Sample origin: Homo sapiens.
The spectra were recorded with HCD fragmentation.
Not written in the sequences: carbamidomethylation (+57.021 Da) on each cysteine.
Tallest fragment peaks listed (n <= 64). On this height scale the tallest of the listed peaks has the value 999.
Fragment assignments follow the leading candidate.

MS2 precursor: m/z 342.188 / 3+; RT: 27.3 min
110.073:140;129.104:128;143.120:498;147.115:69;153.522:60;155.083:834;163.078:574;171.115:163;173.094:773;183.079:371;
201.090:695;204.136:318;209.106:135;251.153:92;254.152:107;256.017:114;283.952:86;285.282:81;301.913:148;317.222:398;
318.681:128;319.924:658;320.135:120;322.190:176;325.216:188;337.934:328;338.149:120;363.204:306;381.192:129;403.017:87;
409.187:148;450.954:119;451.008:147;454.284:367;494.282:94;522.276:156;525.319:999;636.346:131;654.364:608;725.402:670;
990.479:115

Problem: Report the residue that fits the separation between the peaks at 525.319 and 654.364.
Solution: The gap is 129.045, which matches glutamate (E), residue mass 129.043.

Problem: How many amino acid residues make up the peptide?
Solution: It has 10 residues.

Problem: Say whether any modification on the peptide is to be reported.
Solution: No reportable modification.

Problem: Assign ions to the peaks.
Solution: imm. H 110.073, y1-H2O 129.104, internal AV-CO 143.120, y1 147.115, internal AV 171.115, a2 173.094, b2-H2O 183.079, b2 201.090, y2 204.136, internal AH 209.106, internal HL 251.153, y3 317.222, y6-H2O++ 318.681, internal AHL 322.190, internal EAH 338.149, y7++ 363.204, internal AEAH 409.187, y4 454.284, y5 525.319, y6-H2O 636.346, y6 654.364, y7 725.402

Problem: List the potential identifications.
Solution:
* EAVAEAHLGK (confidence 0.99)